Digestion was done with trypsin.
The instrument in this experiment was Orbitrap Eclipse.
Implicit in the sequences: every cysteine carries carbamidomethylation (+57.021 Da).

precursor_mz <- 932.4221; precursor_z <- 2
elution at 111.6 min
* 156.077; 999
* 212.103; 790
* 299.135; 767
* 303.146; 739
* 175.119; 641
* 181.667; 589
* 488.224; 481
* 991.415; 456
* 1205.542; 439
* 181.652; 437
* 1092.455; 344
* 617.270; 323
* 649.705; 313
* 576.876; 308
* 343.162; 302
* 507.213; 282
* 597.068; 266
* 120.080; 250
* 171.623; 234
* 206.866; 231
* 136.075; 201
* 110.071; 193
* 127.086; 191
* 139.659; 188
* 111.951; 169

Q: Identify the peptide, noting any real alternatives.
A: PNSSTTALTGSTEEGQFH (0.99)

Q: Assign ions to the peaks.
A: y1 at 156.08; b2 at 212.10; b3 at 299.14; y2 at 303.15; y4 at 488.22; y9 at 991.42; y11 at 1205.54; y10 at 1092.46; y5 at 617.27; imm F at 120.08; imm H at 110.07

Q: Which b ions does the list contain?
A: b2 and b3.

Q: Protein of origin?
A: Isocitrate lyase (icl, P9WKK7), residues 411 to 428.

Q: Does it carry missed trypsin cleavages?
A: There are none.

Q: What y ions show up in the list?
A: y1, y2, y4, y5, y9, y10 and y11.